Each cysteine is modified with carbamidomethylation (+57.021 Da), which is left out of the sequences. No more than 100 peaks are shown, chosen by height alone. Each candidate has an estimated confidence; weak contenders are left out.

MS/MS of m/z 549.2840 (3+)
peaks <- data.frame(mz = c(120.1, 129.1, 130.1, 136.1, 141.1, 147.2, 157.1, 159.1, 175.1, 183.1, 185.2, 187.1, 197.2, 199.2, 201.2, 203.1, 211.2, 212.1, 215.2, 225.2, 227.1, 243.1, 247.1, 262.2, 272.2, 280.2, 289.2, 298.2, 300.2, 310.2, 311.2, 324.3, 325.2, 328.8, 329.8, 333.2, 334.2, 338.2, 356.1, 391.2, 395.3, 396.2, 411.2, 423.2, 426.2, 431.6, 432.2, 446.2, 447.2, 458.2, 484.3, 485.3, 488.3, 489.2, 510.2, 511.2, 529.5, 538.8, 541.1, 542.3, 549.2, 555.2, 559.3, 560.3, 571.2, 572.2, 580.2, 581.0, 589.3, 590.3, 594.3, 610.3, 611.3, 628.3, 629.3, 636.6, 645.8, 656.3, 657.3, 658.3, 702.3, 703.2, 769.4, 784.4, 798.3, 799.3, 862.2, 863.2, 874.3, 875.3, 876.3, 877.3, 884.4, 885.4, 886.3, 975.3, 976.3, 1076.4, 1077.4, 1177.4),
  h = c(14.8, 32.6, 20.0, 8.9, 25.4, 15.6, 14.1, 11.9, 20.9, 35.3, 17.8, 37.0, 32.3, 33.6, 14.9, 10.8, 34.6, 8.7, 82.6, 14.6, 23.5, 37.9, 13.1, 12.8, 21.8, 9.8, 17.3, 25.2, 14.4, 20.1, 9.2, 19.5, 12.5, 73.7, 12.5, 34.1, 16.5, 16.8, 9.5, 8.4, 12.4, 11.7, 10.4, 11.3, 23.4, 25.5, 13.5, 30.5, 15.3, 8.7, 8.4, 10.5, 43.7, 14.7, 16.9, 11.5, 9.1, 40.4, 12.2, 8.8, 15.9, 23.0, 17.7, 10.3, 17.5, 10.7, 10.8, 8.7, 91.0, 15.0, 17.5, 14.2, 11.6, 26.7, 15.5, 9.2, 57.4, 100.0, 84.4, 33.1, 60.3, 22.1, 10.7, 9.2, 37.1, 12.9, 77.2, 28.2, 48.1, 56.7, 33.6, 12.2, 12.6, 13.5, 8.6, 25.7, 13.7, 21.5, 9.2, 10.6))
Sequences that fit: {"ELILTTLCFEHNR": "99%"}
Precursor mass error: +0.5 ppm; Backbone bonds with an ion: 11 of 12; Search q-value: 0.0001; Protein's organism: Drosophila melanogaster; Order taken from the database: E1-L2
Fragment annotation: 175.1 = y(1) | 289.2 = y(2) | 426.2 = y(3) | 555.2 = y(4) | 702.3 = y(5) | 862.2 = y(6) | 431.6 = y(6)++ | 975.3 = y(7) | 488.3 = y(7)++ | 1076.4 = y(8) | 538.8 = y(8)++ | 1177.4 = y(9) | 589.3 = y(9)++ | 645.8 = y(10)++ | 243.1 = b(2) | 356.1 = b(3) | 784.4 = b(7) | 157.1 = y(1)-H2O | 225.2 = b(2)-H2O | 338.2 = b(3)-H2O | 215.2 = a(2) | 120.1 = immonium F | 703.2 = y(5) 13C | 863.2 = y(6) 13C | 976.3 = y(7) 13C | 1077.4 = y(8) 13C

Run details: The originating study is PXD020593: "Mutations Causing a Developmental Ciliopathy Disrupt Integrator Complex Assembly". The study covers Drosophila melanogaster and Homo sapiens. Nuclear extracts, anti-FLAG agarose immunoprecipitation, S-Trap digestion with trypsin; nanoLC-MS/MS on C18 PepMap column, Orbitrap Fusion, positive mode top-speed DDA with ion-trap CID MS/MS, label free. Sample conditions: strain: S2. Digestion enzyme: trypsin. Spectra from Orbitrap Fusion. Low-resolution MS/MS; allow 0.5 m/z on fragment masses.